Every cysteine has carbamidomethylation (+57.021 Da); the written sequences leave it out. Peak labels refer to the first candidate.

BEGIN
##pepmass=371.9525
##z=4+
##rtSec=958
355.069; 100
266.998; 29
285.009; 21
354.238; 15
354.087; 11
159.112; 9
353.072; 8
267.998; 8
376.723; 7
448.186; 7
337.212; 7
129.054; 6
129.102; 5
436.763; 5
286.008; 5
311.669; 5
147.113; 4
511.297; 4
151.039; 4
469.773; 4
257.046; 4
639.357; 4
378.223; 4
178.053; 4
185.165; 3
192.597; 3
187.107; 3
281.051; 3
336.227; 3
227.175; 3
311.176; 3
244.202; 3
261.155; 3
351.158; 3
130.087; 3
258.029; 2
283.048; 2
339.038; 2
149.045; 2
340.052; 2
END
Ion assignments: [(147.113, "y1"), (261.155, "y2"), (511.297, "y4"), (639.357, "y5"), (376.723, "y6^2"), (469.773, "y8^2"), (448.186, "b4"), (129.102, "y1-H2O"), (130.087, "y1-NH3"), (311.669, "y5-NH3^2")]
Best hit: M(ox)KGDVSVIQHLNK (90%)
Elemental formula: C63H109N19O20S
Theoretical neutral mass: 1483.7817 Da
Mass error: -0.5 ppm
Backbone bonds with an ion: 7 of 12
Order taken from the database: M1-D4, S6-V7, H10-L11

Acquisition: Conditions of this sample: material: biological traces on historical clothing; extract: SDS-PAGE single band, trypsin digest. Proteins were proteolysed with trypsin. Mass spectrometer: Orbitrap Astral.